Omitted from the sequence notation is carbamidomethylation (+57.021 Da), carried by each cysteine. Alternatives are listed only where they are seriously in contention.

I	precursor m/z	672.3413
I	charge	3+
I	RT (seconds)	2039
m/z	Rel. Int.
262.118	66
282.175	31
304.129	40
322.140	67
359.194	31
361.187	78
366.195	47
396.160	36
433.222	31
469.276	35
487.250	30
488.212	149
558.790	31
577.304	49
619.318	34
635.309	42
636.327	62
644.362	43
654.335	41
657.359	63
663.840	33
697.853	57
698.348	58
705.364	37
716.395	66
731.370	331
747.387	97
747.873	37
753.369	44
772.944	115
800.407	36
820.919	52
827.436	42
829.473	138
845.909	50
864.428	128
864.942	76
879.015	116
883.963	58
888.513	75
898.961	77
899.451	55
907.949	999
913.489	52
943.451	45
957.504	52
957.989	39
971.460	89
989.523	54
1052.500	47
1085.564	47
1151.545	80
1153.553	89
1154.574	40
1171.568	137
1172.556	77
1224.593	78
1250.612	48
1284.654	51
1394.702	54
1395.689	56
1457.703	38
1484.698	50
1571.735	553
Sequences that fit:
  TVSSFVGLATGELPFQDPK with a sodium ion in place of a proton (+21.982 Da); the site is not settled, probability 0.90
Precursor neutral mass: 2014.002 Da
Ions assigned: 359.194 = y3, 487.250 = y4, 731.370 = y6, 366.195 = y6(2+), 1052.500 = y9, 1153.553 = y10, 1224.593 = y11, 1394.702 = y13, 697.853 = y13(2+), 747.387 = y14(2+), 820.919 = y15(2+), 864.428 = y16(2+), 907.949 = y17(2+), 957.504 = y18(2+), 1171.568 = b12, 1284.654 = b13, 827.436 = y7-NH3, 898.961 = y17-H2O(2+), 899.451 = y17-NH3(2+), 304.129 = internal-SSF-H2O, 322.140 = internal-SSF, 488.212 = internal-PFQD

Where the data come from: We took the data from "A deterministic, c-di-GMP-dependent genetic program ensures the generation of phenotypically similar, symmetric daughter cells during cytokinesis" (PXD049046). The sample material stems from Myxococcus xanthus. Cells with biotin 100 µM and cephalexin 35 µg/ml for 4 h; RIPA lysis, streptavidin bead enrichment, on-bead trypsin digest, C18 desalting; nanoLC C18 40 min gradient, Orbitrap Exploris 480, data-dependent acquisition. Conditions of this sample: material: cells; treatment: biotin 100 µM and cephalexin 35 µg/ml; time: 4 h; medium: 1% CTT liquid medium; extract: streptavidin enrichment of biotinylated proteins, on-bead tryptic digest. Proteolysis was carried out with trypsin. Instrument and fragmentation method: Orbitrap Exploris 480, HCD.